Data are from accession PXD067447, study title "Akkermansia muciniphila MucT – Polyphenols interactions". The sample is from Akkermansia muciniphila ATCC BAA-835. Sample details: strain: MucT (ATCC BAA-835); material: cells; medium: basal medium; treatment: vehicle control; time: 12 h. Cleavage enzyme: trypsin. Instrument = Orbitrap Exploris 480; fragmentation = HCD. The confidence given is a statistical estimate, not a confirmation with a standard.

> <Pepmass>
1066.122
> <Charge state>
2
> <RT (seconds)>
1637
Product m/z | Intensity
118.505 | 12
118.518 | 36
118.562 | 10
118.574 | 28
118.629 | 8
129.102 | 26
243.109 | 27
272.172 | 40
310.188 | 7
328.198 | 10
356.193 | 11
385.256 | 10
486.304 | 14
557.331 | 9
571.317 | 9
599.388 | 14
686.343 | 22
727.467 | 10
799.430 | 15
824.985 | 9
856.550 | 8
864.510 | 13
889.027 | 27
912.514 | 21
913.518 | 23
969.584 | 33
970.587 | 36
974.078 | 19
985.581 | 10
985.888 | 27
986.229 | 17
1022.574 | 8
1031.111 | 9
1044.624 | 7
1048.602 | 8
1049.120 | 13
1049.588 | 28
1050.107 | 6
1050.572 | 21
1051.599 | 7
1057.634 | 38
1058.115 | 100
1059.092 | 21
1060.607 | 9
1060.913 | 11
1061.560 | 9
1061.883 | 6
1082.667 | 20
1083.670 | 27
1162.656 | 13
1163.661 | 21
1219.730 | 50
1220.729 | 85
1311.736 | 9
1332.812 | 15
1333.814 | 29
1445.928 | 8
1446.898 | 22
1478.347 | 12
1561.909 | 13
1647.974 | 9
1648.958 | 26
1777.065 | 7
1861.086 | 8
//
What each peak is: 272.172 y2, 385.256 y3, 486.304 y4, 599.388 y5, 969.584 y8, 1082.667 y9, 1219.730 y10, 1332.812 y11, 243.109 b3, 356.193 b4, 571.317 b6, 686.343 b7, 799.430 b8, 912.514 b9, 1162.656 b11, 328.198 a4, 913.518 b9 isotope, 970.587 y8 isotope, 1083.670 y9 isotope
Putative peptide: ANGLKSDLIHINQKLTIPR
ID confidence: confident
Share of listed intensity explained: 33% | Cleavages seen: 12 of 18 | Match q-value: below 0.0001 | Source protein: Peptidoglycan-binding LysM (Amuc_0821, B2UQB9) | Residues: 144-162